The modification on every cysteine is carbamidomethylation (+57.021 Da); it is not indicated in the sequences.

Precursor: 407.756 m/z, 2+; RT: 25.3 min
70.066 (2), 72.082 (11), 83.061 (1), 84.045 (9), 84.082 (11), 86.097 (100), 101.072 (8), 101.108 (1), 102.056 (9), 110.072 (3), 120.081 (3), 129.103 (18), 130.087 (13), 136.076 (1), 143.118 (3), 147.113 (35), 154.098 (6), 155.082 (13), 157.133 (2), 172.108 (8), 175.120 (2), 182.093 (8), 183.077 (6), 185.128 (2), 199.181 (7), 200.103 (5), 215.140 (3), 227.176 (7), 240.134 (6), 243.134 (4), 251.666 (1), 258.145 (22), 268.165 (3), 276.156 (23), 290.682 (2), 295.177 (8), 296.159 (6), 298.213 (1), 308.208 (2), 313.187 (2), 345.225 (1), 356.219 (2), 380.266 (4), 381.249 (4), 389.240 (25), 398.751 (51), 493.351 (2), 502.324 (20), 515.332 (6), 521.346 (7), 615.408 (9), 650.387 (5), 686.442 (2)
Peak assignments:
y(1)	147.113
y(2)	276.156
y(3)	389.240
y(4)	502.324
y(4)++	251.666
y(5)	615.408
y(5)++	308.208
y(6)	686.442
b(2)	200.103
b(3)	313.187
y(1)-H2O	129.103
y(1)-NH3	130.087
y(2)-H2O	258.145
b(2)-H2O	182.093
b(2)-NH3	183.077
b(3)-H2O	295.177
b(3)-NH3	296.159
b(5)-H2O	521.346
b(6)-H2O	650.387
a(1)	101.072
a(2)	172.108
parent-H2O++	398.751
internal AL-CO	157.133
internal AL	185.128
internal LL-CO	199.181
internal IE-CO	215.140
internal LL	227.176
internal IE	243.134
internal ALL	298.213
internal LIE	356.219
imm(E-H2O)	84.045
imm(K-NH3)	84.082
imm(L/I)	86.097
imm(K)	101.108
imm(E)	102.056
Plausible peptides:
- QALLIEK, near certain, 99%
Calculated monoisotopic mass: 813.4960 Da
Matched intensity: 86%
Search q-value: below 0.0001
Protein match: Phosphoenolpyruvate synthase (ppsA, A0A6L9JID2)
Organism: Photorhabdus laumondii

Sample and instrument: The specimen is from Photorhabdus laumondii. The study examines how the Hfq-dependent small RNA ArcZ controls specialized metabolite production in entomopathogenic bacteria by base-pairing with the mRNA of the repressor HexA. Label-free proteomics of bacterial cell pellets was used alongside transcriptomics to describe the regulon. The enzyme used for digestion was trypsin. These spectra were measured on Q Exactive.